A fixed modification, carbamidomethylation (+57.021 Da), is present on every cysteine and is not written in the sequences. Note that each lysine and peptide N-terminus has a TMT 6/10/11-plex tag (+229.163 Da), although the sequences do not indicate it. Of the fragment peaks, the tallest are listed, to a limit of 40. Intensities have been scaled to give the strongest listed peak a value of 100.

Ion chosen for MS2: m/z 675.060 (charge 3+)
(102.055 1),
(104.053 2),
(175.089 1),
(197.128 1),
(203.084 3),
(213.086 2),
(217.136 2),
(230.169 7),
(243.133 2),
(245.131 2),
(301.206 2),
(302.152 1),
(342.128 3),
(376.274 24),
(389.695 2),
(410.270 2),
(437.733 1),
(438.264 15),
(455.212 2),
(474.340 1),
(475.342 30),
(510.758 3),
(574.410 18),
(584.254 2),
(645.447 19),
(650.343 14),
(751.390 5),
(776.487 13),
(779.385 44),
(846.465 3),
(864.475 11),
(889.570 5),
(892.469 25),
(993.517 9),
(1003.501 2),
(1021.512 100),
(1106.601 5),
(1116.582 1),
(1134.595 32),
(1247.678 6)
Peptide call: AHPDEIEILMAVVK
Match confidence: almost certain
Chemical formula: C86[13C]8H157N19[15N]2O25S | Calculated monoisotopic mass: 2022.1589 Da | Explained intensity: 98% | Species: Nematostella vectensis | Observed mass: 2022.158 Da | Order taken from the database: P3-D4
Ions assigned: 376.27 = y1, 475.34 = y2, 574.41 = y3, 645.45 = y4, 776.49 = y5, 889.57 = y6, 301.21 = b1, 438.26 = b2, 650.34 = b4, 779.39 = b5, 892.47 = b6, 1021.51 = b7, 1134.60 = b8, 1247.68 = b9, 437.73 = b6-H2O²⁺, 1003.50 = b7-H2O, 1116.58 = b8-H2O, 410.27 = a2, 751.39 = a5, 864.48 = a6, 993.52 = a7, 1106.60 = a8, 175.09 = int. MA-CO, 203.08 = int. MA, 213.09 = int. PD, 217.14 = int. LM-CO, 243.13 = int. EI, 245.13 = int. LM, 302.15 = int. MAV, 342.13 = int. PDE, 455.21 = int. PDEI, 584.25 = int. PDEIE, 102.06 = imm E, 104.05 = imm M, 230.17 = tag ion

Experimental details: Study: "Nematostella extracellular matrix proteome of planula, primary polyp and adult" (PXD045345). Sampled organism(s): Nematostella vectensis. The peptides come from proteins digested with trypsin. Instrument: Q Exactive.